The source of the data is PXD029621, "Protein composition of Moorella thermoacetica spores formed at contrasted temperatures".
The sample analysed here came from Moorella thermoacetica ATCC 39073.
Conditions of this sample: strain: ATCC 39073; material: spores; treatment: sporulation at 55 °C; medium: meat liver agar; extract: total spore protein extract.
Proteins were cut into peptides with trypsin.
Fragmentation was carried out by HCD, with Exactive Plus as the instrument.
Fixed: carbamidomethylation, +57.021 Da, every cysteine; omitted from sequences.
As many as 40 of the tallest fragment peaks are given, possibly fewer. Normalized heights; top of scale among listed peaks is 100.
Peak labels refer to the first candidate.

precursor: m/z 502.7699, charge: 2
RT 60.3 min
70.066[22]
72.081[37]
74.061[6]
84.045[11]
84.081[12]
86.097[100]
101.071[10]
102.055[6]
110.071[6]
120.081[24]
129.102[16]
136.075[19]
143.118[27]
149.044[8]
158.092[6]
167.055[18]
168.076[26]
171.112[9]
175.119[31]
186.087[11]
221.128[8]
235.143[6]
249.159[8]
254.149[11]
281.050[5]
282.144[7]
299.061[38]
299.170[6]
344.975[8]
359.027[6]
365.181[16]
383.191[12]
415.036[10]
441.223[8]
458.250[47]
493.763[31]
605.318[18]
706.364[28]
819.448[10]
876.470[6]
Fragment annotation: 175.119 [y1]; 458.250 [y3]; 605.318 [y4]; 706.364 [y5]; 819.448 [y6]; 876.470 [y7]; 186.087 [b2]; 299.170 [b3]; 441.223 [y3-NH3]; 168.076 [b2-H2O]; 282.144 [b3-NH3]; 383.191 [b4-NH3]; 101.071 [a1]; 158.092 [a2]; 493.763 [prec-H2O²⁺]; 143.118 [GI-CO internal]; 171.112 [GI internal]; 70.066 [P immonium]; 74.061 [T immonium]; 84.045 [Q-NH3 immonium]; 86.097 [L/I immonium]; 120.081 [F immonium]
Peptide candidates:
* QGITFPWR [high]
Calculated mass: 1003.5240 Da
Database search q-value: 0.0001
Precursor neutral mass: 1003.525 Da
Order taken from the database: P6-W7